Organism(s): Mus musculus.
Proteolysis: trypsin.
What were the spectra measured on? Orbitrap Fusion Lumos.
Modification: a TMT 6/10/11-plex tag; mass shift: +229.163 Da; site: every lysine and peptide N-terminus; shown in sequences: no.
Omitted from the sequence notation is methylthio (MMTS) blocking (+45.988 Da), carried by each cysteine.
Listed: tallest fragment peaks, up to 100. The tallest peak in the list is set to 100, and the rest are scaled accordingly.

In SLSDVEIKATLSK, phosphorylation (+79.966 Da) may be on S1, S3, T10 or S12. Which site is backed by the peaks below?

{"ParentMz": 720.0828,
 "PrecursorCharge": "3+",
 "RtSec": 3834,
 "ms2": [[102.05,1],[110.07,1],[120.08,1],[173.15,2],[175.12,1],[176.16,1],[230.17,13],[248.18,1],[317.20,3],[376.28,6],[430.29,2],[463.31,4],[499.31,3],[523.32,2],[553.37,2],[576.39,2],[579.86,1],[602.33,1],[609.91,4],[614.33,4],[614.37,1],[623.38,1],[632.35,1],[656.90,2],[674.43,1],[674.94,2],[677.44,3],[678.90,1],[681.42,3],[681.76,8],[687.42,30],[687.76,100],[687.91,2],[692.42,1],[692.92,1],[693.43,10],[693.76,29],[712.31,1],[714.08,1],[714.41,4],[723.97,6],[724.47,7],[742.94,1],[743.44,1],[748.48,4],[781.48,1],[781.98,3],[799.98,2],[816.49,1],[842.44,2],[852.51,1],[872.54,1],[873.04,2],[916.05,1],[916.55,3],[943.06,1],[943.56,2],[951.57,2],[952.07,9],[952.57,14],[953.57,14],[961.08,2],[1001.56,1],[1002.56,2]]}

With the modification on S3 there is a fit to b1 at 317.20 and b2 at 430.29; with it on S1 there is not. ion(s): y7²⁺ at 609.91, y9²⁺ at 723.97 and y5 at 748.48 | fits: S3 | does not fit: T10. The observation of y7²⁺ at 609.91, y9²⁺ at 723.97 and y5 at 748.48 is consistent with S3 and inconsistent with S12. The site is S3, that is, SLS[Phospho]DVEIKATLSK.

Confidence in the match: very strong
Labelled peaks: imm. E = 102.05; whole tag = 230.17; b1 = 317.20; y1 = 376.28; b2 = 430.29; y2 = 463.31; b3-H3PO4 = 499.31; y6²⁺ = 553.37; y3 = 576.39; y7²⁺ = 609.91; b4-H3PO4 = 614.33; b8-H3PO4²⁺ = 656.90; y8²⁺ = 674.43; y8²⁺ isotope = 674.94; y4 = 677.44; precursor-H3PO4³⁺ = 687.42; b9-H3PO4²⁺ = 692.42; b9-H3PO4²⁺ isotope = 692.92; b4 = 712.31; precursor-H2O³⁺ = 714.08; precursor-NH3³⁺ = 714.41; y9²⁺ = 723.97; y9²⁺ isotope = 724.47; b10-H3PO4²⁺ = 742.94; b10-H3PO4²⁺ isotope = 743.44; y5 = 748.48; y10²⁺ = 781.48; b6-H3PO4 = 842.44; y12-H3PO4²⁺ = 872.54; y12-H3PO4²⁺ isotope = 873.04